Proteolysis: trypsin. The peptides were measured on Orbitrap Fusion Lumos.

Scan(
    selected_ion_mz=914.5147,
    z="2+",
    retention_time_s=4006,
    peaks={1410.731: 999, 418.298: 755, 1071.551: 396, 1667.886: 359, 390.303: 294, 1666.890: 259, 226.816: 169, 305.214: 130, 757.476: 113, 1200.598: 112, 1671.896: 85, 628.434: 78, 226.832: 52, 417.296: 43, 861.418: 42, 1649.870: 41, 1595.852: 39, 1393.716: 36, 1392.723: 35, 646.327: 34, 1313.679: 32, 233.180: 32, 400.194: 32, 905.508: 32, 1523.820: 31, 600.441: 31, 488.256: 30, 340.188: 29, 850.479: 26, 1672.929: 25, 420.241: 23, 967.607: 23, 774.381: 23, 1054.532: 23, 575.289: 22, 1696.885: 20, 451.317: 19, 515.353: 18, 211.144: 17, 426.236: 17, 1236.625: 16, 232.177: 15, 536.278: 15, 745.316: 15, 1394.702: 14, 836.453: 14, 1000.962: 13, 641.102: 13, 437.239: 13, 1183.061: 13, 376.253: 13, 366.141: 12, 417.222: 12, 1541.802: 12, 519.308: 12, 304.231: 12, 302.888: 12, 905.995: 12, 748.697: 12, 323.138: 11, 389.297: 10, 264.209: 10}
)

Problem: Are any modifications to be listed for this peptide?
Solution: Yes: a TMTpro tag on the N-terminus.

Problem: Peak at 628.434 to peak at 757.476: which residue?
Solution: Gap 129.042: glutamate (E), residue mass 129.043.

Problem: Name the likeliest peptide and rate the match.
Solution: (+304.21)-LPIEPISQASANQR, 0.99

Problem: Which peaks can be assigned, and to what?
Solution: 211.14 (PI internal), 305.21 (cleaved tag), 340.19 (PIE internal), 390.30 (a1), 400.19 (y3-NH3), 417.22 (y3), 418.30 (b1), 426.24 (PISQ internal), 437.24 (PIEP internal), 488.26 (y4), 515.35 (b2), 536.28 (y10 2+), 575.29 (y5), 600.44 (a3), 628.43 (b3), 646.33 (y6), 757.48 (b4), 774.38 (y7), 861.42 (y8), 905.51 (precursor-H2O 2+), 906.00 (precursor-NH3 2+), 967.61 (b6), 1054.53 (y10-NH3), 1071.55 (y10), 1200.60 (y11), 1313.68 (y12), 1392.72 (y13-H2O), 1393.72 (y13-NH3), 1410.73 (y13)